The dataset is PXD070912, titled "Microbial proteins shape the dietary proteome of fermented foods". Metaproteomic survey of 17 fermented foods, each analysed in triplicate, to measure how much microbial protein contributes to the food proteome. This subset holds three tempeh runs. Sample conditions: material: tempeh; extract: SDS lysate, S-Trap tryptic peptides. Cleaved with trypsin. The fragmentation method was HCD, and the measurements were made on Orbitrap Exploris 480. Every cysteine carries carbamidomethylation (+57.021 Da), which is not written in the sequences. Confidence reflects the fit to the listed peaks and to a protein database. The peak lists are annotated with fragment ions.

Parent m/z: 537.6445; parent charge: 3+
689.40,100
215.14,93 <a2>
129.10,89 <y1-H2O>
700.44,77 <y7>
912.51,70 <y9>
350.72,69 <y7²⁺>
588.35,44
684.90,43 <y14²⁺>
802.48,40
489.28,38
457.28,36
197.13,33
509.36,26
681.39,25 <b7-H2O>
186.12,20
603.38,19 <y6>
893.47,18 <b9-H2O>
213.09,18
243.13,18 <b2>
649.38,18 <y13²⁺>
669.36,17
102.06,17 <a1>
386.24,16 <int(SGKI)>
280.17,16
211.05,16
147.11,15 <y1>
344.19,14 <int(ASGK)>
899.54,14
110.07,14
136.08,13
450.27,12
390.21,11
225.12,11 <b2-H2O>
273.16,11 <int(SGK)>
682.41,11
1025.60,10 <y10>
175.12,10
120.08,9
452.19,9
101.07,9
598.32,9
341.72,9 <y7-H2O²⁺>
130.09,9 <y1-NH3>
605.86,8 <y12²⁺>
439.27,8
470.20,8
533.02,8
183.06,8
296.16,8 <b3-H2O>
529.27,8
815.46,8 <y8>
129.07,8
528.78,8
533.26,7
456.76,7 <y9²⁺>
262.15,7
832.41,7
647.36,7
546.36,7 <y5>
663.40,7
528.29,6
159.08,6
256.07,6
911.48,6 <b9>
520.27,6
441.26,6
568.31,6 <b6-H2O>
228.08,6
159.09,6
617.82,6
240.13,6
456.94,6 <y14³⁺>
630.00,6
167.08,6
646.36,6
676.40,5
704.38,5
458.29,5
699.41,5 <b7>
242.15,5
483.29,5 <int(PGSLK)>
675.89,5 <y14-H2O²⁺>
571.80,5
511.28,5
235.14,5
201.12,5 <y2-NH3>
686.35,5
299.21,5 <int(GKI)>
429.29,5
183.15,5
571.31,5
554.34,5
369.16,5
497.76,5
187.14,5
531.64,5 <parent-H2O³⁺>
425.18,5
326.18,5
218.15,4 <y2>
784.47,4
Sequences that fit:
- EIASGKIPDPGSLKAK 99%
Chemical formula: C71H123N19O23 | Error: +4.8 ppm | Explained intensity: 49% | Backbone bonds with an ion: 11 of 15 | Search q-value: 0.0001 | Order not fixed by the main ion series: E1-I2, G5-K6, S12-K14